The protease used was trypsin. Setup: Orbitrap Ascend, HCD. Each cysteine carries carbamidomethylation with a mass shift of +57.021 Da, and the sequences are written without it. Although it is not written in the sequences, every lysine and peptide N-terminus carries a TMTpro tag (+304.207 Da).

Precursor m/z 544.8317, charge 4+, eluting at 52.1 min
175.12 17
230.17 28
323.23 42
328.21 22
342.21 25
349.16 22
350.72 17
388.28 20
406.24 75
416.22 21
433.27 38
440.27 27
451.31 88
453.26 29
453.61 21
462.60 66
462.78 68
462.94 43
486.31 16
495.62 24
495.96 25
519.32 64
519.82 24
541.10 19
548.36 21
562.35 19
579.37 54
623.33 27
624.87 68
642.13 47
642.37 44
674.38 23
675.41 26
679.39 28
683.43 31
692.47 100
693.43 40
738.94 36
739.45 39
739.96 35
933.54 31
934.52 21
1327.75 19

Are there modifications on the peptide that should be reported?
No, there is none to report.

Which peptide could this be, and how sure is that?
QLHQLLPNHVLQK, firm

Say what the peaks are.
b_3^2 (342.21); b_4^2 (406.24); b_1 (433.27); y_1 (451.31); b_9^3 (462.60); b_5^2 (462.78); b_10^3 (495.62); b_10^3 iso1 (495.96); b_6^2 (519.32); y_2-17 (562.35); y_2 (579.37); b_8^2 (624.87); b_3 (683.43); y_3 (692.47); y_10-17^2 (738.94); y_10-17^2 iso1 (739.45)

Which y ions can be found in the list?
y1, y2 and y3.

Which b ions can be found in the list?
b1, b3, b4, b5, b6, b8, b9 and b10.

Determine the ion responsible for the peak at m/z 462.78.
m/z: 462.78 | Ion: b_5^2 | Description: the first 5 residues (QLHQL), charge 2+

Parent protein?
Poly(A) polymerase alpha (PAPOLA, P51003, Homo sapiens), residues 492 to 504.